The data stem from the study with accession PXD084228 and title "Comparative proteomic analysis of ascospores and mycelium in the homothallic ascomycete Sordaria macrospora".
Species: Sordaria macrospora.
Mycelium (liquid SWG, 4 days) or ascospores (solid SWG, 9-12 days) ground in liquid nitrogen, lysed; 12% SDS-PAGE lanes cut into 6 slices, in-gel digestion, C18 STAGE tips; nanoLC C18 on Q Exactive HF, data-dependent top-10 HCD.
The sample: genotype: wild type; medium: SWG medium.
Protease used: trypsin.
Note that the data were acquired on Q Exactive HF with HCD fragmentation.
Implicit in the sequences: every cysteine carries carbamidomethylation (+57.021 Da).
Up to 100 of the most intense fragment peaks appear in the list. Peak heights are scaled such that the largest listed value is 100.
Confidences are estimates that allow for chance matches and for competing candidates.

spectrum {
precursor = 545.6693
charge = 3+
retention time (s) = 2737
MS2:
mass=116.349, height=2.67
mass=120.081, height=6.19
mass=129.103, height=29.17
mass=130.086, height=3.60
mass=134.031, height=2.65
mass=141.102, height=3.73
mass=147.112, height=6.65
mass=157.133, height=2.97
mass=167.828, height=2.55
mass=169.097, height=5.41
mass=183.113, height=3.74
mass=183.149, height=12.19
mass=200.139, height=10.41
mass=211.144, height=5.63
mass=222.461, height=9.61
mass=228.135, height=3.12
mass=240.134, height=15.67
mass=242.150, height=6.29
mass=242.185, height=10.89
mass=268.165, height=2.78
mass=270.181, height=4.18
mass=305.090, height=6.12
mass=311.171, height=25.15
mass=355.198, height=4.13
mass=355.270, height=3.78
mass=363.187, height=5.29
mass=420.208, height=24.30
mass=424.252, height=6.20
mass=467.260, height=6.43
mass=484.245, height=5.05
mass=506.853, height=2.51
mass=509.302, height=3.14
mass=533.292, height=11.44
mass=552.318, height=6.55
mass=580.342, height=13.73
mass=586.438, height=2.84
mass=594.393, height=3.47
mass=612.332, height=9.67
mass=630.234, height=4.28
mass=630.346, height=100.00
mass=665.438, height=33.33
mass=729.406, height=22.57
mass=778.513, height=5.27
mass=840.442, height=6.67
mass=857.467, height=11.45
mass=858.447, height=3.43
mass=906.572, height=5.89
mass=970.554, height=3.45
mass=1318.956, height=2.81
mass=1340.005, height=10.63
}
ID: LKIPAAAIQVPLGSEK
P(correct): 99%
Modifications: none | Calculated monoisotopic mass: 1633.9767 Da | Protein: Elongation factor G, mitochondrial (MEF1, A0A8S9A0X7) | Species: Sordaria macrospora | Neutral mass: 1633.986 Da
Interpreted peaks:
y1 +K 147.11
y3 +SE 363.19
y4 +G 420.21
y5 +L 533.29
y6 +P 630.35
y7 +V 729.41
y8 +Q 857.47
y9 +I 970.55
b2 +LK 242.19
b3 +I 355.27
b6 +PAA 594.39
b7 +A 665.44
b8 +I 778.51
b9 +Q 906.57
y1-H2O 129.10
y1-NH3 130.09
y6-H2O 612.33
y8-NH3 840.44
int PA-CO 141.10
int PA 169.10
int IP-CO 183.15
int QV-CO 200.14
int IP 211.14
int QV 228.14
int PAA 240.13
int IQ 242.15
int PLG 268.17
int PAAA 311.17
int PLGS 355.20
int PAAAI 424.25